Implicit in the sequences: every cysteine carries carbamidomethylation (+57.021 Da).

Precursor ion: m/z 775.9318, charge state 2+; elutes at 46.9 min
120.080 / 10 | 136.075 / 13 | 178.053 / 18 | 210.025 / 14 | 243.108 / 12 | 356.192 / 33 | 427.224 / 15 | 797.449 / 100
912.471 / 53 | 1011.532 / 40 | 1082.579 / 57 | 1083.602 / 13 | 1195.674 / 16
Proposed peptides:
#1 IGGQLAVDPSEVLPR: 90%
Formula: C68H115N19O22
Calculated monoisotopic mass: 1549.8464 Da
Precursor mass error: +1.7 ppm
Share of listed intensity explained: 79%
Cleavages seen: 5 of 14
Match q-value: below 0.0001
Observed mass: 1549.849 Da
Residues the ladder does not order: I1-Q4, P9-R15
Identified fragments:
- y7, 797.449
- y8, 912.471
- y9, 1011.532
- y10, 1082.579
- y11, 1195.674
- b4, 356.192
- internal GGQ, 243.108

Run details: Sample from Amycolatopsis mediterranei S699. The sample: material: cells. Protein digestion was performed with trypsin. The experiment used Q Exactive as its mass spectrometer.